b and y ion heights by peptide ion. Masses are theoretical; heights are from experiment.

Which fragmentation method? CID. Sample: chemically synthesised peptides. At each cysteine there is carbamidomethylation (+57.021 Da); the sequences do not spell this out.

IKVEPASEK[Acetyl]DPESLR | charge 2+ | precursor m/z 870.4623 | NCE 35
341.255 4 b3
375.235 6 y3
470.297 8 b4
567.350 1 b5
601.330 100 y5
635.817 16 y11^2+
638.387 2 b6
683.348 1 b12^2+
700.339 4 y12^2+
716.357 6 y6
725.419 3 b7
749.873 1 y13^2+
783.406 1 b14^2+
813.920 5 y14^2+
854.462 8 b8
886.463 9 y7
1015.505 5 y8
1024.567 3 b9
1102.537 9 y9
1139.594 66 b10
1173.575 3 y10
1270.627 78 y11
1365.690 4 b12
1399.670 13 y12
1498.738 15 y13
1565.806 2 b14

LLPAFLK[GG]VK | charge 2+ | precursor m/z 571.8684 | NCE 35
227.175 3 b2
458.784 100 y7^2+
488.319 2 y3
515.326 3 y8^2+
542.334 2 b5
601.403 1 y4
655.418 1 b6
748.472 1 y5
916.561 11 y7
996.624 2 b8

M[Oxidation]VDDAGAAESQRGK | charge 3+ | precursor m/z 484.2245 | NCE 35
247.111 5 b2
288.167 2 y5^2+
388.206 6 y7^2+
423.725 3 y8^2+
452.236 21 y9^2+
488.294 3 y4
545.268 8 y11^2+
575.326 3 y5
602.781 100 y12^2+
652.780 13 b13^2+

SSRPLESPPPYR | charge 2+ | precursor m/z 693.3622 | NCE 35
331.172 32 b3
427.722 8 b8^2+
428.225 2 b4
435.235 6 y3
476.248 8 b9^2+
524.775 5 b10^2+
528.280 7 y9^2+
532.288 18 y4
541.309 6 b5
606.330 10 y10^2+
629.341 51 y5
649.846 11 y11^2+
670.352 58 b6
716.373 73 y6
757.384 29 b7
845.415 12 y7
854.437 5 b8
951.489 5 b9
958.499 4 y8
1055.552 100 y9
1211.605 24 b11

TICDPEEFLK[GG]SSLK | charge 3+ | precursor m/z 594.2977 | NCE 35
215.139 9 b2
375.170 2 b3
395.245 2 y6^2+
434.261 5 y4
468.779 2 y7^2+
490.197 4 b4
533.301 4 y8^2+
587.249 2 b5
646.348 28 y10^2+
674.316 2 b10^2+
676.399 6 y5
703.862 7 y11^2+
716.292 2 b6
761.348 2 b12^2+
783.877 100 y12^2+
789.483 4 y6
817.890 2 b13^2+
840.419 3 y13^2+
845.335 4 b7
936.551 2 y7
992.403 2 b8

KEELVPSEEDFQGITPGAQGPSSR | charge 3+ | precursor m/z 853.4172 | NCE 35
258.145 1 b2
428.717 44 y9^2+
446.236 6 y4
479.241 23 y10^2+
500.271 6 b4
503.257 23 y5
535.783 1 y11^2+
564.294 4 y12^2+
599.340 82 b5
628.323 3 y13^2+
631.316 11 y6
696.393 2 b6
701.857 8 y14^2+
702.353 10 y7
716.336 7 b12^2+
744.846 7 b13^2+
759.374 13 y8
783.425 2 b7
801.388 37 b14^2+
823.892 4 y16^2+
856.427 2 y9
900.439 4 b16^2+
912.467 3 b8
928.949 3 b17^2+
957.475 70 y10
964.468 10 b18^2+
980.456 100 y19^2+
1028.497 20 b19^2+
1029.990 9 y20^2+
1041.510 2 b9
1057.008 7 b20^2+
1070.559 4 y11
1086.532 6 y21^2+
1105.534 9 b21^2+
1127.580 15 y12
1149.050 2 b22^2+
1156.537 4 b10
1192.566 3 b23^2+
1303.605 4 b11
1431.664 6 b12
1488.685 2 b13
1601.769 7 b14
1702.817 10 b15

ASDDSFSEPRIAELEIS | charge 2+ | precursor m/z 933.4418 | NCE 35
348.177 2 y3
389.130 1 b4
461.261 2 y4
476.162 1 b5
590.303 2 y5
623.231 4 b6
661.340 1 y6
703.315 1 b13^2+
710.263 3 b7
759.857 6 b14^2+
774.424 1 y7
824.378 100 b15^2+
839.305 14 b8
854.407 2 y15^2+
880.921 50 b16^2+
897.923 1 y16^2+
1027.578 27 y9
1092.459 2 b10
1156.621 5 y10
1205.543 6 b11
1243.653 8 y11
1276.580 7 b12
1390.721 4 y12
1405.623 6 b13
1477.753 2 y13
1518.707 11 b14
1647.750 4 b15

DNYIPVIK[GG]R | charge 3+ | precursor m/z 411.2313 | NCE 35
175.119 2 y1
209.132 1 y2^2+
230.077 12 b2
265.674 9 y3^2+
315.208 2 y4^2+
363.735 100 y5^2+
393.140 12 b3
417.257 11 y2
420.277 15 y6^2+
501.808 23 y7^2+
506.225 8 b4
529.287 1 b8^2+
530.341 17 y3
603.277 6 b5
629.409 2 y4
702.346 5 b6
726.462 9 y5

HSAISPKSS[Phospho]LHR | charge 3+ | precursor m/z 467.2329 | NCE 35
156.593 3 y2^2+
175.119 41 y1
213.135 2 y3^2+
225.098 28 b2
248.629 8 b5^2+
296.135 8 b3
297.156 3 b6^2+
312.178 20 y2
340.150 6 y5^2+
361.203 10 b7^2+
404.197 24 y6^2+
404.719 13 b8^2+
409.219 16 b4
425.262 28 y3
452.724 34 y7^2+
488.218 3 b9^2+
496.251 50 b5
544.760 4 b10^2+
552.782 14 y9^2+
588.300 60 y10^2+
592.260 27 y4
593.304 11 b6
613.290 36 b11^2+
631.816 100 y11^2+
679.292 16 y5
721.399 8 b7
807.387 2 y6
808.431 2 b8
904.440 2 y7
991.472 1 y8
1088.514 2 b10